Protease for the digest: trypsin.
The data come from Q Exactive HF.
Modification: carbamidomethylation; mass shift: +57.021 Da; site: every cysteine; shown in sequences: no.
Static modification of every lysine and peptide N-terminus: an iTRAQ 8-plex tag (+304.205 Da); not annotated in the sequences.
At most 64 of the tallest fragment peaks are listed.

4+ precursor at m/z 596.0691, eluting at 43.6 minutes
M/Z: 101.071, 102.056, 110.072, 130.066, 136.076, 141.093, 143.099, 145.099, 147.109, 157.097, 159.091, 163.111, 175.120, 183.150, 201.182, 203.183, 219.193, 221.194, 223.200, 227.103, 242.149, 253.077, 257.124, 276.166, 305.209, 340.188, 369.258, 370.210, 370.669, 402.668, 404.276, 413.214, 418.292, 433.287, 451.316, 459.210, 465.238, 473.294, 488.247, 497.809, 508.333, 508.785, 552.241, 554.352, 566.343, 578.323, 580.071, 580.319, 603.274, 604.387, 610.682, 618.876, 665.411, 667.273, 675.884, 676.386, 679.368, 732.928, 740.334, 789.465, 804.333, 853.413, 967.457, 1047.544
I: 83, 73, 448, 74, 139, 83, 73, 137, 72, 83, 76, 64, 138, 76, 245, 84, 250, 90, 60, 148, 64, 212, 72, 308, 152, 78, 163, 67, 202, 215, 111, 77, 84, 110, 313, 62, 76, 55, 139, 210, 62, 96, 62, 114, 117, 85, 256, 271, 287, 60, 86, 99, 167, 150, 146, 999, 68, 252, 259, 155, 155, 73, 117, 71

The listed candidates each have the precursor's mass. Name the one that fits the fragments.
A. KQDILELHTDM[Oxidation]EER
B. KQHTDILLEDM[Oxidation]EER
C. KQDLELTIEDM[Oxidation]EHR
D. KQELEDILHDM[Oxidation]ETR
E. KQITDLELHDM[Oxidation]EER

Answer: D
Tally of matched b and y ions: 3 for A, 3 for B, 3 for C, 16 for D and 3 for E.

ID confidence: very high, 99%
Annotation: 175.120 -> y1 | 276.166 -> y2 | 552.241 -> y4 | 667.273 -> y5 | 804.333 -> y6 | 402.668 -> y6++ | 459.210 -> y7++ | 369.258 -> b1++ | 433.287 -> b2++ | 497.809 -> b3++ | 554.352 -> b4++ | 618.876 -> b5++ | 676.386 -> b6++ | 732.928 -> b7++ | 789.465 -> b8++ | 610.682 -> b10+++ | 488.247 -> y4-CH4SO | 603.274 -> y5-CH4SO | 740.334 -> y6-CH4SO | 370.669 -> y6-CH4SO++ | 853.413 -> y7-CH4SO | 580.071 -> p-CH4SO++++ | 101.071 -> Q immonium | 102.056 -> E immonium | 110.072 -> H immonium | 580.319 -> p-CH4SO++++ M+1